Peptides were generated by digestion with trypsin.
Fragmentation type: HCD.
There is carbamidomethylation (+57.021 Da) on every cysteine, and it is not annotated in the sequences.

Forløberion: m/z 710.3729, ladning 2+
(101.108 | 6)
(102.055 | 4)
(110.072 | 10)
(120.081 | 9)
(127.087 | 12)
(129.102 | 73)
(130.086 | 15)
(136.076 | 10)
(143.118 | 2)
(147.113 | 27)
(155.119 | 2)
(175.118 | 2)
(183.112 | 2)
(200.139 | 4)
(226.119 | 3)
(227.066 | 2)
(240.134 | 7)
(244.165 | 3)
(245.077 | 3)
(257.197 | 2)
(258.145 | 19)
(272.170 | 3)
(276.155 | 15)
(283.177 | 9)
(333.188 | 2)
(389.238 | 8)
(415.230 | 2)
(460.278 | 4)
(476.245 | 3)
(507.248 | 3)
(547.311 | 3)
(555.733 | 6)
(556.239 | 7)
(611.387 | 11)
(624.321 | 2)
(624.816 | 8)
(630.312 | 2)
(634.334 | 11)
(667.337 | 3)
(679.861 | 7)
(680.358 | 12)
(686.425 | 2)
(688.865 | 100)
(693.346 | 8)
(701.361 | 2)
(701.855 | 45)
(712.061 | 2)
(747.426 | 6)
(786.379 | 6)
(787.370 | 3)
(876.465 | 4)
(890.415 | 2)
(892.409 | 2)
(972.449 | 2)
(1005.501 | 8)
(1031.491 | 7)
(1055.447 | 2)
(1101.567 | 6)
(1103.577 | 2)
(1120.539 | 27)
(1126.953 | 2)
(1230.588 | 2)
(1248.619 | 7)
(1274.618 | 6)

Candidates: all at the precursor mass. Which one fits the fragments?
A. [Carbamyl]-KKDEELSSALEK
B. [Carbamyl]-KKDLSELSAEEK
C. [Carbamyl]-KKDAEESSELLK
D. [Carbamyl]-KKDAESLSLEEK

Best fit: A

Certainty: almost certain, 99%
What each peak is: 101.108 imm. K, 102.055 imm. E, 129.102 y1-H2O, 130.086 y1-NH3, 147.113 y1, 258.145 y2-H2O, 276.155 y2, 283.177 b2-NH3, 389.238 y3, 415.230 b3, 460.278 y4, 507.248 b9-H2O^2, 547.311 y5, 624.816 y11^2, 634.334 y6, 701.361 parent-H2O^2, 701.855 parent-NH3^2, 747.426 y7, 876.465 y8, 1005.501 y9, 1031.491 b9, 1120.539 y10, 1248.619 y11